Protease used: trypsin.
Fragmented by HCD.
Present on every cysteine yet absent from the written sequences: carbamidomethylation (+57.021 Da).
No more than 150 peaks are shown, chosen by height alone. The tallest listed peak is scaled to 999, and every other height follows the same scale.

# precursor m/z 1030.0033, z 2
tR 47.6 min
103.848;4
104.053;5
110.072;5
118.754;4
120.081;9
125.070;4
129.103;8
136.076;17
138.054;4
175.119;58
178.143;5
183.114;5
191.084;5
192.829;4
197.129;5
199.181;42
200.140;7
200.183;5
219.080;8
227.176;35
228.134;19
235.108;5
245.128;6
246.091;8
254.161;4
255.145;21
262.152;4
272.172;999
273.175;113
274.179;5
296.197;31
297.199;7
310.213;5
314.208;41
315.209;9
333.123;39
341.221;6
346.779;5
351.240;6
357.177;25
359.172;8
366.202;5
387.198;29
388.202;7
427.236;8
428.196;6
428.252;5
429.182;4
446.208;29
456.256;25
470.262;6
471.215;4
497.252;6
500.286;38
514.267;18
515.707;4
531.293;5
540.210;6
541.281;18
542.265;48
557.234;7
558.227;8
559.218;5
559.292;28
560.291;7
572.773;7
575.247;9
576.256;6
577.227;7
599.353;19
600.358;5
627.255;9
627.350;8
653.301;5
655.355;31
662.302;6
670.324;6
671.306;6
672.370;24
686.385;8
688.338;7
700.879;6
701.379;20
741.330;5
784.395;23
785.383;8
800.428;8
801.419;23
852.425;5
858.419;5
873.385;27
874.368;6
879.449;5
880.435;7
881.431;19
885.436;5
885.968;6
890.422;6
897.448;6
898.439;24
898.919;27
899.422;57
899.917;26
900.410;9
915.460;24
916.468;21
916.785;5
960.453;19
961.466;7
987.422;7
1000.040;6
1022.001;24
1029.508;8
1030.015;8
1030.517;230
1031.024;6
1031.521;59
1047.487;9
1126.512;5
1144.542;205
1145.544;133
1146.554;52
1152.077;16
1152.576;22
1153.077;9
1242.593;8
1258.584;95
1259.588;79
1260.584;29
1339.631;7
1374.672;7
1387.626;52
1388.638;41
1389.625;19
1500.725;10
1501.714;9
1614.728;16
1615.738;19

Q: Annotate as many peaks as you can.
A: 104.053 Imm-M, 175.119 y(1), 191.084 int SM-CO, 199.181 a(2), 200.140 int NL-CO, 200.183 a(2) iso1, 219.080 int SM, 227.176 b(2), 228.134 int NL, 246.091 int MN, 254.161 y(2)-H2O, 255.145 y(2)-NH3, 272.172 y(2), 273.175 y(2) iso1, 274.179 y(2) iso2, 296.197 b(3)-H2O, 297.199 b(3)-H2O iso1, 314.208 b(3), 315.209 b(3) iso1, 333.123 int SMN, 357.177 int NLE, 359.172 int MNL, 387.198 y(3), 388.202 y(3) iso1, 427.236 b(4)-H2O, 446.208 int LSMN, 500.286 y(4), 531.293 a(5), 541.281 b(5)-H2O, 542.265 b(5)-NH3, 559.292 b(5), 560.291 b(5) iso1, 572.773 y(10)²⁺, 599.353 y(5), 600.358 y(5) iso1, 655.355 b(6)-NH3, 672.370 b(6), 686.385 y(6), 784.395 b(7)-NH3, 800.428 y(7), 801.419 b(7), 897.448 b(8)-H2O, 898.439 b(8)-NH3, 915.460 b(8), 916.468 b(8) iso1, 960.453 y(8), 1047.487 y(9), 1144.542 y(10), 1145.544 y(10) iso1, 1146.554 y(10) iso2, 1258.584 y(11), 1259.588 y(11) iso1, 1260.584 y(11) iso2, 1387.626 y(12), 1388.638 y(12) iso1, 1500.725 y(13)

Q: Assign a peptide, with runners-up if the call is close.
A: LLSMNLENPSCNSVLDPR
Match probability: 99%

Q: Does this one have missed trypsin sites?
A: There are none.

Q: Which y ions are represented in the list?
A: y1, y2, y3, y4, y5, y6, y7, y8, y9, y10, y11, y12 and y13.